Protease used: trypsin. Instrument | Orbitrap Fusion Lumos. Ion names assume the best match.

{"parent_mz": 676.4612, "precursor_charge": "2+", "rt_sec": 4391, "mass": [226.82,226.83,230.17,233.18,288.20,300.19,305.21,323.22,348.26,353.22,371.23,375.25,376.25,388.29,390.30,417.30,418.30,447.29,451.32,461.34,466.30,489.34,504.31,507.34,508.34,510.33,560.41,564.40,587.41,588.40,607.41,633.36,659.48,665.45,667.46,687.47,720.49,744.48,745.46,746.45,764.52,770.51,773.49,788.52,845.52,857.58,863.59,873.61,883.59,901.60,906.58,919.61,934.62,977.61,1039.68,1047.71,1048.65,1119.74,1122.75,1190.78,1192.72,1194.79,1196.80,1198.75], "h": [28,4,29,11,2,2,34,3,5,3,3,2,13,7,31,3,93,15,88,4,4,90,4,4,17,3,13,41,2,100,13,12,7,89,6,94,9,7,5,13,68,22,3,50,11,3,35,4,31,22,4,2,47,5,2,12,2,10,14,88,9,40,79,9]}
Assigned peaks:
- y(1), 451.32
- y(2), 564.40
- y(3), 665.45
- y(4), 764.52
- y(5), 863.59
- y(6), 934.62
- b(1), 418.30
- b(2), 489.34
- b(3), 588.40
- b(4), 687.47
- b(5), 788.52
- b(6), 901.60
- b(5)-H2O, 770.51
- b(6)-H2O, 883.59
- a(1), 390.30
- a(2), 461.34
- a(3), 560.41
- a(4), 659.48
- a(6), 873.61
- precursor-H2O++, 667.46
- VVT internal, 300.19
- AVVT internal, 371.23
- tag ion, 305.21
Best hit: [+304.2071]-LAVVTIK[+304.2071] [highly likely, 95%]
PTMs: a TMTpro tag on the N-terminus and a TMTpro tag on K7
Chemical formula: C51[13C]14H116N10[15N]4O15
Theoretical neutral mass: 1350.9096 Da
Error: -1.3 ppm
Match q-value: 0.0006
Order not fixed by the main ion series: none
Apparently also in the isolation window: [+304.2071]-AAWLVGK[+304.2071] (2+, m/z 676.93): b(2) 447.29, y(2) 508.34, y(3) 607.41, b(3) 633.36, y(4) 720.49, b(4) 746.45, b(5) 845.52, y(5) 906.58, y(6) 977.61